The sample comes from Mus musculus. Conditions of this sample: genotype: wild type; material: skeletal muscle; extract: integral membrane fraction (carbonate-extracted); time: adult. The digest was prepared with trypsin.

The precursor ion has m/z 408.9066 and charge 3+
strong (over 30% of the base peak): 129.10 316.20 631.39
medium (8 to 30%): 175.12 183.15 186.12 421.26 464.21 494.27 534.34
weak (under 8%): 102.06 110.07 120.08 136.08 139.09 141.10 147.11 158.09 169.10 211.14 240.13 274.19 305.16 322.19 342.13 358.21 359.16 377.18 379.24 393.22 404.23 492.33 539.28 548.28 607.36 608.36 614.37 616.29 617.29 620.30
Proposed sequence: KHLIIGVSSDR
Assignment confidence: 90%
Runners-up: none
Modified residues: none | Elemental formula: C53H93N17O16 | Matched intensity: 12% | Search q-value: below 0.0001 | Protein: ATP synthase F(1) complex subunit gamma, mitochondrial (Atp5f1c, Q91VR2) | Residues: 90-100 | Organism: Mus musculus | Order not shown by the fragments: K1-L3, G6-V7, S9-D10
Peak annotations: H immonium (110.07); y1-NH3 (158.09); y1 (175.12); y3 (377.18); b3 (379.24); y4 (464.21); b4 (492.33); y6 (620.30)
Further peaks fit a co-eluting peptide: KDDEKLTAFR (3+), giving y2 (322.19); b3 (359.16); y3 (393.22); y4 (494.27); y5 (607.36); b5 (616.29)